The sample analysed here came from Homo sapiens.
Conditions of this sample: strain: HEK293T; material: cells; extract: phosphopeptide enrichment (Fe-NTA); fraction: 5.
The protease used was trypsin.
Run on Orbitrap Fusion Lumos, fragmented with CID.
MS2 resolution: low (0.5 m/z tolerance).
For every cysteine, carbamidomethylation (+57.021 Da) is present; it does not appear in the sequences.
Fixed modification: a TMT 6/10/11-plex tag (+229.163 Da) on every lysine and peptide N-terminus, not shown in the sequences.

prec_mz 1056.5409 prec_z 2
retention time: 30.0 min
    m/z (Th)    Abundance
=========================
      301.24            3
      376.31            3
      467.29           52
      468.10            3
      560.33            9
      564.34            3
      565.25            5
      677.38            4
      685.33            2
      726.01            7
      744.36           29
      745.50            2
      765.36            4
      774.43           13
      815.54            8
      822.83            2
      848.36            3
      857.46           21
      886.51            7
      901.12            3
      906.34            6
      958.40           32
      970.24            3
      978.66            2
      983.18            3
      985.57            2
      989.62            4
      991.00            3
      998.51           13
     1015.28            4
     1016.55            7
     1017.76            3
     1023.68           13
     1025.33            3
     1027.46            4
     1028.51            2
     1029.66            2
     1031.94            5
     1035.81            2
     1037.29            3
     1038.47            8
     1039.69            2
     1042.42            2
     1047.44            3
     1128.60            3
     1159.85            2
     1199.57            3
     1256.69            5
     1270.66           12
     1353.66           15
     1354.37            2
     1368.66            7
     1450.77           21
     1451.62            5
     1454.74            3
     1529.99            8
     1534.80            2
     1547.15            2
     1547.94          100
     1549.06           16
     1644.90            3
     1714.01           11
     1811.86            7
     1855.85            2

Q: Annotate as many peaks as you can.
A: y1+ = 376.31; y3+ = 560.33; y5+ = 744.36; y6+ = 815.54; y7+ = 886.51; y11+ = 1256.69; y12+ = 1353.66; y12++ = 677.38; y13+ = 1450.77; y13++ = 726.01; y14+ = 1547.94; y14++ = 774.43; y16+ = 1811.86; y16++ = 906.34; b1+ = 301.24; b3+ = 565.25; b12+ = 1368.66; y8-NH3+ = 998.51; y14-H2O++ = 765.36; y16-H3PO4+ = 1714.01; y16-H3PO4++ = 857.46; b3-H3PO4+ = 467.29; b4-H3PO4+ = 564.34; b10-H3PO4+ = 1128.60; b11-H3PO4+ = 1199.57; b12-H3PO4+ = 1270.66; b14-H3PO4+ = 1454.74; b14-H2O+ = 1534.80; precursor-H2O++ = 1047.44; b3-H3PO4+ isotope = 468.10; y5+ isotope = 745.50; y13+ isotope = 1451.62; y14+ isotope = 1549.06

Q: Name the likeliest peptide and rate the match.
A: APS[Phospho]PPPPGSEAAPSPSK, 99%

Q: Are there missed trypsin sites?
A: No missed sites.